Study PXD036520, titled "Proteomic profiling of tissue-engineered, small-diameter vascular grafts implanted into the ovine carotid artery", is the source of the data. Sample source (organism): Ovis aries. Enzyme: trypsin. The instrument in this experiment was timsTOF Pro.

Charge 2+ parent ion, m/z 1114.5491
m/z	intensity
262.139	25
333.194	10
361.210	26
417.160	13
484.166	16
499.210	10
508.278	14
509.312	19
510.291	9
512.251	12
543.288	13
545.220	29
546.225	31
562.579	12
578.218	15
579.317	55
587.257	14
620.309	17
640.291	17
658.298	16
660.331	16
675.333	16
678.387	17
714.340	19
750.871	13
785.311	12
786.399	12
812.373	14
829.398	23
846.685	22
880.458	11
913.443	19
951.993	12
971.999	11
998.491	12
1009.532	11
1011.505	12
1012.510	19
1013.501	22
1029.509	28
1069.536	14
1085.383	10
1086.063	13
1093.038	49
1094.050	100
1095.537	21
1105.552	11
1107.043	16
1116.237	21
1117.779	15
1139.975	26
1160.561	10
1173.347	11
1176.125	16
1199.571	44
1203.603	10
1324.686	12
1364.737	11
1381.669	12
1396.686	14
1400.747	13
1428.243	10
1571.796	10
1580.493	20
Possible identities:
- ATDEQLK[Carbamyl]TVMENFVAFVDK [fairly confident]
Theoretical neutral mass: 2227.0831 Da | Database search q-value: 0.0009 | Measured neutral mass: 2227.084 Da | Order taken from the database: A1-E4, T8-V9, E11-F13, D18-K19
Ion assignments:
262.139	y2
361.210	y3
417.160	b4
508.278	y4
545.220	b5
579.317	y5
640.291	b6-H2O
658.298	b6
678.387	y6
812.373	b7-NH3
829.398	b7
913.443	b8-NH3
1011.505	b9-H2O
1012.510	b9-NH3
1029.509	b9
1105.552	parent-H2O 2+
1160.561	b10
1199.571	y10
1381.669	y12-H2O